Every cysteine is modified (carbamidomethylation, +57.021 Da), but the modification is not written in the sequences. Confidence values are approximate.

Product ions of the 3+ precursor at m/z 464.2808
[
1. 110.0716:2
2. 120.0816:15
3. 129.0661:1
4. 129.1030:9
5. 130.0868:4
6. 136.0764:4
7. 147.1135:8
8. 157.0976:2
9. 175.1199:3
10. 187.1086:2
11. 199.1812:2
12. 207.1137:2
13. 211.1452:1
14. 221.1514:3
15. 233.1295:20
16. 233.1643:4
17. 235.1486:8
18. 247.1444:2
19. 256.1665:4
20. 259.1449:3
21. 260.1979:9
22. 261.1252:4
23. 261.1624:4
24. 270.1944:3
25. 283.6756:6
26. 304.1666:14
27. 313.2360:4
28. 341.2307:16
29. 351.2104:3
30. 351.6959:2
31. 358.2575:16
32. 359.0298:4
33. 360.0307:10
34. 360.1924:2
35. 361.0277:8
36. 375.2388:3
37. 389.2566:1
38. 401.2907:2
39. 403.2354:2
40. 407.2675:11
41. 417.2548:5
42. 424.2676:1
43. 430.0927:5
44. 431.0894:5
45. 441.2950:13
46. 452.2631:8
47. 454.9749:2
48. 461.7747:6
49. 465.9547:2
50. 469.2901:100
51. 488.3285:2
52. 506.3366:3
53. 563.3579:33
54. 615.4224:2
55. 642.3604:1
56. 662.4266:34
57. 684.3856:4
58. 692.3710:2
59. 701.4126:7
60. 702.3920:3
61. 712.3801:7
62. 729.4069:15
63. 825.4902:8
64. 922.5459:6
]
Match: RLAQPYVGVFLK (99%)
Elemental formula: C67H107N17O15
Monoisotopic mass: 1389.8133 Da
Error: +5.3 ppm
Cleavages seen: 10 of 11
Taxon: Homo sapiens
Measured neutral mass: 1389.821 Da
Order not fixed by the main ion series: R1-L2
Fragment ions: 120.0816: imm. F | 129.1030: y1-H2O | 130.0868: y1-NH3 | 136.0764: imm. Y | 147.1135: y1 | 157.0976: internal VG | 233.1295: internal PY-CO | 233.1643: internal FL-CO | 235.1486: b4^2 | 247.1444: internal VF | 256.1665: internal VGV | 260.1979: y2 | 261.1252: internal PY | 261.1624: internal FL | 270.1944: b2 | 283.6756: b5^2 | 304.1666: internal GVF | 313.2360: a3 | 341.2307: b3 | 360.1924: internal PYV | 389.2566: y3-H2O | 403.2354: internal VGVF | 407.2675: y3 | 417.2548: internal GVFL | 441.2950: a4 | 452.2631: b4-NH3 | 461.7747: y8^2 | 469.2901: b4 | 488.3285: y4-H2O | 506.3366: y4 | 563.3579: y5 | 662.4266: y6 | 701.4126: a6 | 712.3801: b6-NH3 | 729.4069: b6 | 825.4902: y7 | 922.5459: y8

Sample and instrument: Species of origin: Homo sapiens. Precursor fragmentation: HCD.